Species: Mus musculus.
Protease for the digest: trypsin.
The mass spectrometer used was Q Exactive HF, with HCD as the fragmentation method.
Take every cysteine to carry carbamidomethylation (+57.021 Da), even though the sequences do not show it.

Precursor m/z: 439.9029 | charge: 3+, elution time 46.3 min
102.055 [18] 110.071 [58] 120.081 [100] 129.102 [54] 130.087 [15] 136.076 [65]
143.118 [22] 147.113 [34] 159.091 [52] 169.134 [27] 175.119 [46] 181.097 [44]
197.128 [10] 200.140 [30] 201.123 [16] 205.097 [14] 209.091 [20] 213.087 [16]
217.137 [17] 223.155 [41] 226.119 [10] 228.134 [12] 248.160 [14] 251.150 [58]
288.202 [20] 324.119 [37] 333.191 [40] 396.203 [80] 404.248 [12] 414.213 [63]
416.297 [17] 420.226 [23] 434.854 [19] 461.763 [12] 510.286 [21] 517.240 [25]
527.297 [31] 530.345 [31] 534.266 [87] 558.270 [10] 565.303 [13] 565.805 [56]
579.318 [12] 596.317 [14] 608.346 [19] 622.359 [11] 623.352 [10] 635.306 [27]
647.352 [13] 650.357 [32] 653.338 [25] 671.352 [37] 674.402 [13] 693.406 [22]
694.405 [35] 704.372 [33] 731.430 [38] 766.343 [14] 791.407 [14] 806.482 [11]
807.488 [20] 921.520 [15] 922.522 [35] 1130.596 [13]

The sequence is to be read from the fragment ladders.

The precursor at m/z 439.9029 with charge 3+ has a neutral mass of 1316.687 Da.

y series (read from the C-terminus; start 19.018, water plus a proton):
y1 147.113: +128.095 = K
y2 333.191: +186.078 = W
y3 420.226: +87.035 = S
y4 534.266: +114.040 = N
y5 647.352: +113.086 = L/I
y6 704.372: +57.020 = G
y7 791.407: +87.035 = S
Last y -> MH+ (whole peptide): 526.29 = a gap that this step does not resolve

For the b series, read from the N-terminus and start from a proton (1.007):
b2 251.150: +250.143 = a gap that fits H + L/I (order open)
b3 414.213: +163.063 = Y
b4 527.297: +113.084 = L/I
b6 671.352: +144.055 = a gap that fits G + S (order open)

That gives [250.143 Da]YLSGLNSWK; these steps do not settle the rest. Read L as L or I.

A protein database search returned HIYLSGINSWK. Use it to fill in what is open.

250.143 Da is HI, whose residues add up to 250.143.
The whole peptide comes to 1316.688 Da, against 1316.687 measured.

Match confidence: firm
Fragment assignments: 110.07: H immonium | 129.10: y1-H2O | 130.09: y1-NH3 | 136.08: Y immonium | 147.11: y1 | 159.09: W immonium | 200.14: int IN-CO | 201.12: int LS | 223.16: a2 | 228.13: int IN | 251.15: b2 | 333.19: y2 | 396.20: y7++ | 414.21: b3 | 420.23: y3 | 517.24: y4-NH3 | 527.30: b4 | 534.27: y4 | 596.32: b5-H2O | 647.35: y5 | 653.34: b6-H2O | 671.35: b6 | 704.37: y6 | 791.41: y7